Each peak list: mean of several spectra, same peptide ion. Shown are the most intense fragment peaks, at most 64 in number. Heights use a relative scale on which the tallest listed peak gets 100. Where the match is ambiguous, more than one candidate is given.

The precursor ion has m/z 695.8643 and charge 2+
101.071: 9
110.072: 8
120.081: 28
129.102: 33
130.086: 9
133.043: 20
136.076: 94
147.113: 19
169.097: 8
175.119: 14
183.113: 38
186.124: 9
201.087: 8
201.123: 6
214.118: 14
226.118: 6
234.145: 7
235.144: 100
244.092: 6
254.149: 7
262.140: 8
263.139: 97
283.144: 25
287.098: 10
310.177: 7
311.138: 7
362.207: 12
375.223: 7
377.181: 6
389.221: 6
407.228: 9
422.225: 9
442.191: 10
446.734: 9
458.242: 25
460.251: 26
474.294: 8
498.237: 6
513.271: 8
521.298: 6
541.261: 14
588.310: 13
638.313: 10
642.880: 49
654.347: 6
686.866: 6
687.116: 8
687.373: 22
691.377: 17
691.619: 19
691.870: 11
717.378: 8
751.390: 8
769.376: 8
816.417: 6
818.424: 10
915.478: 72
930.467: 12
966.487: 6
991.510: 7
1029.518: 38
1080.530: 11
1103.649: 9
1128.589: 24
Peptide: VYVNPTNEVIDK
Probability: 0.99
Molecular formula: C62H99N15O21; Monoisotopic mass: 1389.7140 Da; Explained intensity: 55%; Cleavages seen: 9 of 11; Protein match: Phosphoenolpyruvate-protein phosphotransferase (ptsI, P08839); Protein's organism: Escherichia coli; Residues whose order the peaks leave open: V1-Y2, N7-E8
Annotation:
235.144  a2
263.139  b2
136.076  Imm-Y
915.478  y8
1029.518  y9
129.102  y1-H2O
458.242  y8++
1128.589  y10
147.113  y1
214.118  internal VN
541.261  internal PTNEV
362.207  b3
442.191  internal PTNE
818.424  y7
130.086  y1-NH3
186.124  internal VN-CO
262.140  y2
474.294  y4
717.378  y6
375.223  y3
377.181  internal YVN
654.347  internal PTNEVI
244.092  internal NE

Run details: The sample was obtained from Escherichia coli. Precursor fragmentation: HCD.